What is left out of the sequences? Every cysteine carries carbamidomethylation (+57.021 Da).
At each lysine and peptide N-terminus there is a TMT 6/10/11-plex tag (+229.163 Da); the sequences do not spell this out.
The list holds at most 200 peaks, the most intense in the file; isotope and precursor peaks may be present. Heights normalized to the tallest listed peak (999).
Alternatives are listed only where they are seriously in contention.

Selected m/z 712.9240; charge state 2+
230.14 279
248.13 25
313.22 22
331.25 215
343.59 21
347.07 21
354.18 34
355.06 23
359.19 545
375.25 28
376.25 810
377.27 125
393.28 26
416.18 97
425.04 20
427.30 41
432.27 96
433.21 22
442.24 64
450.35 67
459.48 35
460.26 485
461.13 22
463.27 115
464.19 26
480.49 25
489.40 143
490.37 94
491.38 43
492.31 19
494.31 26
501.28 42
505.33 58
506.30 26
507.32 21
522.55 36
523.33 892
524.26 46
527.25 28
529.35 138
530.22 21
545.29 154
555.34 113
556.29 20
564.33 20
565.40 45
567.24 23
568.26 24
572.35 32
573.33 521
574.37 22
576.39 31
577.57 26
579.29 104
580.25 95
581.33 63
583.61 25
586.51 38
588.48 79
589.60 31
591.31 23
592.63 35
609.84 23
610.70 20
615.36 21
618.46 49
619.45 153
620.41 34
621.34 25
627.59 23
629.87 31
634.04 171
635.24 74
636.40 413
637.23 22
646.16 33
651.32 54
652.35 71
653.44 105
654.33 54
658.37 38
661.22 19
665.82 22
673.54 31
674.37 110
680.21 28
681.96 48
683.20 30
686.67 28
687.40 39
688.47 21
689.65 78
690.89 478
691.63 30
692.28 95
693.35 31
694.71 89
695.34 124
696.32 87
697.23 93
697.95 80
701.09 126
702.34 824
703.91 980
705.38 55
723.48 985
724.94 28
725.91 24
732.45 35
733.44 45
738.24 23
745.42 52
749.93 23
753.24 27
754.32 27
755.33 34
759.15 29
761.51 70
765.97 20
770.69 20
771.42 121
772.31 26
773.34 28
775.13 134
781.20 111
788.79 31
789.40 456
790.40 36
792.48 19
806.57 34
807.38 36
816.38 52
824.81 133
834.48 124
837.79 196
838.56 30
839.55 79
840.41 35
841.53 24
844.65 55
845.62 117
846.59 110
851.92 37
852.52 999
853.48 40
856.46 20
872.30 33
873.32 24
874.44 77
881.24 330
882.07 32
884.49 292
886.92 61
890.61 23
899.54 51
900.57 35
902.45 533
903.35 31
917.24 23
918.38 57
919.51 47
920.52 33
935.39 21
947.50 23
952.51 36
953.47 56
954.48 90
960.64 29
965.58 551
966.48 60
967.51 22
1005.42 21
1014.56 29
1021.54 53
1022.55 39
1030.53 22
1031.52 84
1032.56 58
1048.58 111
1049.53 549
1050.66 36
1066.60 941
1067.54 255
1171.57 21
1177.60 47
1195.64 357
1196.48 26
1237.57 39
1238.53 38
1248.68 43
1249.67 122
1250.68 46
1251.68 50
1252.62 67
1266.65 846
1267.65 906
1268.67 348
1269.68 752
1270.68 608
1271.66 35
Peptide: ETIESLFK [0.80]; else ETIESIFK [0.20]
The sequence fits with Ile and with Leu.
Ions assigned (best match): a1 = 331.25 | b1 = 359.19 | y1 = 376.25 | y1 iso1 = 377.27 | a2 = 432.27 | b2-H2O = 442.24 | b2 = 460.26 | b2 iso1 = 461.13 | y2-H2O = 505.33 | y2 = 523.33 | y2 iso1 = 524.26 | a3 = 545.29 | b3-H2O = 555.34 | b3-H2O iso1 = 556.29 | b3 = 573.33 | b3 iso1 = 574.37 | y3-NH3 = 619.45 | y3-NH3 iso1 = 620.41 | y3 = 636.40 | y3 iso1 = 637.23 | a4 = 674.37 | b4 = 702.34 | p-H2O²⁺ = 703.91 | y4-H2O = 705.38 | y4 = 723.48 | b5-H2O = 771.42 | b5-H2O iso1 = 772.31 | b5 = 789.40 | b5 iso1 = 790.40 | y5-H2O = 834.48 | y5 = 852.52 | y5 iso1 = 853.48 | b6-H2O = 884.49 | b6 = 902.45 | b6 iso1 = 903.35 | y6-H2O = 947.50 | y6 = 965.58 | y6 iso1 = 966.48 | b7-H2O = 1031.52 | b7-H2O iso1 = 1032.56 | y7-H2O = 1048.58 | b7 = 1049.53 | b7 iso1 = 1050.66 | y7 = 1066.60 | y7 iso1 = 1067.54

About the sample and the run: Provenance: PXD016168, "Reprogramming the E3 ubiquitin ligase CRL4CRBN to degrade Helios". Sample source (organism): Homo sapiens. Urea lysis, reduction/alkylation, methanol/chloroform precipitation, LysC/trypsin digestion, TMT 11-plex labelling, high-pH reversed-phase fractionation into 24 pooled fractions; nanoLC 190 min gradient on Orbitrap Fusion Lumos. Sample details: run type: fraction series; strain: Jurkat; material: cells; health: T-cell acute lymphoblastic leukemia cell line; time: 4 hours; tmt channels: vehicle (DMSO) x3, ALV1 1 µM, ALV2 1 µM; fraction: 3. Digest: trypsin. Recorded with CID fragmentation (instrument: Orbitrap Fusion Lumos). Fragments were measured at unit resolution, so match them within 0.5 m/z.